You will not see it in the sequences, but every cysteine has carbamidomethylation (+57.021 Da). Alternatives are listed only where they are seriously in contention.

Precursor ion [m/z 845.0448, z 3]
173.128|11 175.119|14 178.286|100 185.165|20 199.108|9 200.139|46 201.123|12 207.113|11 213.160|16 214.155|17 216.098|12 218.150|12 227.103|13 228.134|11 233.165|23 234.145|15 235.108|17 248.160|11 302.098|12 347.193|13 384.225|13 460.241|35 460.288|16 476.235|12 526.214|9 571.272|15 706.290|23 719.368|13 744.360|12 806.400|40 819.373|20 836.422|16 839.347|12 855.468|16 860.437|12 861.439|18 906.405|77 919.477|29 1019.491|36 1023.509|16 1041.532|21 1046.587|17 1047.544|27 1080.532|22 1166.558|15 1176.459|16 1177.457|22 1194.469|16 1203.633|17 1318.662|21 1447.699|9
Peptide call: LVMSCM(+15.99)TPASDGTFISIDDEEAK (0.50); else LVM(+15.99)SCMTPASDGTFISIDDEEAK (0.40)
The doubt is over which residue is modified.
Protein: NADH-quinone oxidoreductase subunit G (nuoG, Q8XCX2) | Organism: Escherichia coli
Ion assignments under the best match: y2 = 218.150; y3 = 347.193; y4 = 476.235; y6 = 706.290; y7 = 819.373; y8 = 906.405; y9 = 1019.491; y10 = 1166.558; b2 = 213.160; b7 = 839.347; y2-H2O = 200.139; y2-NH3 = 201.123; a2 = 185.165

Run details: Taxon: Escherichia coli. The study develops and validates false-discovery-rate estimation for protein-protein interactions identified by crosslinking mass spectrometry in E. coli. In this dataset, complexes affinity-purified from E. coli K12 strains with endogenously SPA-tagged RpoB, NusG or YacL were crosslinked with the photoactivatable crosslinker sulfo-SDA. Crosslinked peptides were separated by size exclusion and acquired per fraction in duplicate injections to map the binding site of YacL on RNA polymerase. Protein cleavage by trypsin. Data were collected on Orbitrap Fusion Lumos.